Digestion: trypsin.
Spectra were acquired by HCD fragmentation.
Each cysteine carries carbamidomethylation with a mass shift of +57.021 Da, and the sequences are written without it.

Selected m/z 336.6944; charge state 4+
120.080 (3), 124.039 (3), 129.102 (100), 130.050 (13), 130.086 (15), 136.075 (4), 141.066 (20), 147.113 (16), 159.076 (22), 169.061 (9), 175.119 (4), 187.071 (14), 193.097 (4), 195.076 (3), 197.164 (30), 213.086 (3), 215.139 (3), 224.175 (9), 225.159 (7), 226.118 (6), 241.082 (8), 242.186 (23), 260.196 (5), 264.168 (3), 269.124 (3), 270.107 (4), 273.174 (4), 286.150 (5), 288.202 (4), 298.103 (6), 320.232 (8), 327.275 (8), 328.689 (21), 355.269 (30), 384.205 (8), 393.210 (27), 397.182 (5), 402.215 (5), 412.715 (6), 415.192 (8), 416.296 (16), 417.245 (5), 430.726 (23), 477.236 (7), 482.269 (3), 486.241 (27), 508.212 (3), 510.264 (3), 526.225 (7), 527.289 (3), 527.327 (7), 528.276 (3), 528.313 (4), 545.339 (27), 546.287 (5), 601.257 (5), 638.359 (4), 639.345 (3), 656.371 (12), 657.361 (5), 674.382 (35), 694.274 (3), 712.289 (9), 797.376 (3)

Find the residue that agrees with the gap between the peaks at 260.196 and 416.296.
Measured gap 156.100 versus residue mass 156.101: a match to arginine (R).

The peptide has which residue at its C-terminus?
Lysine [K].

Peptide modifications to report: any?
No modifications to list.

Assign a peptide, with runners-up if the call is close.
{"KLLEGEEERLK": "almost certain, 99%"}

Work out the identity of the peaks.
y1-H2O 129.10
y1-NH3 130.09
y1 147.11
int EG-CO 159.08
int EG-H2O 169.06
int EG 187.07
b2-H2O 224.18
b2-NH3 225.16
b2 242.19
y2 260.20
y4-H2O++ 264.17
y4++ 273.17
int ER 286.15
a3 327.28
y5-H2O++ 328.69
b3 355.27
y6-H2O++ 393.21
int EER-H2O 397.18
y6++ 402.22
int EER 415.19
y3 416.30
y7++ 430.73
y8-H2O++ 486.24
y4-H2O 527.33
int EERL 528.28
y4-NH3 528.31
y4 545.34
y5-H2O 656.37
y5-NH3 657.36
y5 674.38

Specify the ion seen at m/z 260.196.
It is y2 at m/z 260.196: the last 2 residues (LK), charge 1+.

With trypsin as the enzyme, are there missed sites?
2 missed, following K1 and R9.